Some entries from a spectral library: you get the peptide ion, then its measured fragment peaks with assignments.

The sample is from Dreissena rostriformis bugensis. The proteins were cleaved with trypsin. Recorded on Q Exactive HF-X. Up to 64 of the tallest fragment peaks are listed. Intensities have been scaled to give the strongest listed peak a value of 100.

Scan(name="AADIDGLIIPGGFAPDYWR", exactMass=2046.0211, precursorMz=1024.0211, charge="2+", mz_array=[101.071,120.081,129.102,133.043,136.076,147.112,157.133,175.119,185.128,197.128,199.108,201.123,228.134,229.119,244.132,244.166,245.129,258.110,286.139,288.202,326.172,328.148,358.213,371.191,399.225,410.063,415.186,462.262,512.307,514.257,524.265,525.254,541.299,543.240,585.283,611.302,615.350,628.329,638.319,656.325,736.335,742.372,769.409,770.422,807.381,815.410,915.443,994.464,1028.503,1040.584,1041.581,1068.482,1107.584,1142.584,1148.510,1165.543,1200.576,1278.630,1391.713,1392.698,1393.735,1561.842,1629.772,1674.746], intensity_array=[3,24,7,4,8,6,5,10,5,4,4,5,4,4,4,10,8,13,8,6,5,4,6,4,7,4,3,3,4,4,14,4,5,8,6,7,18,9,6,18,7,3,9,4,4,4,8,5,4,3,4,4,3,6,4,100,5,29,13,11,4,4,4,4], ann=["","imm F","","","imm Y","","","y1","","","","int. DI-CO","","int. DI","","","","b3","int. IDG","","","","","b4","int. IDGL","","int. ADID","","","","y3","","","b6","","","","a7","b7-H2O","b7","y5","","b8","","y6","","","","","","","y9","","","y10-NH3","y10","","y11","y12","","","y14","",""])
Probability: 99%

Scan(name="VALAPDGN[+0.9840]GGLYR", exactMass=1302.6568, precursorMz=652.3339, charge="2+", mz_array=[101.071,102.055,110.071,120.081,129.102,130.086,136.075,143.117,147.113,157.133,159.091,171.112,173.128,175.119,185.091,185.129,185.165,187.144,189.087,197.128,201.124,210.025,213.086,213.159,215.139,226.118,228.097,234.145,237.123,239.175,242.149,244.165,245.128,246.108,256.165,258.144,284.196,327.240,331.196,385.134,408.222,414.196,423.967,475.222,510.736,565.310,617.975,632.296,634.327,635.000,635.314,640.786,692.333,737.353,746.346,829.396,847.393,850.427,852.380,946.469,949.434,1020.476,1133.558,1134.547], intensity_array=[6,6,22,22,35,6,22,19,14,9,5,54,5,24,6,14,10,6,6,10,6,8,9,5,7,6,15,6,9,11,8,6,5,11,10,6,58,6,8,5,6,9,6,38,6,37,5,6,7,11,5,6,8,42,11,7,18,5,19,17,100,16,6,5], ann=["","","","","","","imm Y","a2","","int. AL-CO","","b2","","y1","int. PD-CO","int. AL","","","","","","","int. PD","","","","","","","","","","","","int. ALA","","b3","","","int. PDGN[+0.9840]","","","","y9++","y10++","y5","","","","","","","","y7","","","","","y8","","y9","y10","y11",""])
Probability: 98%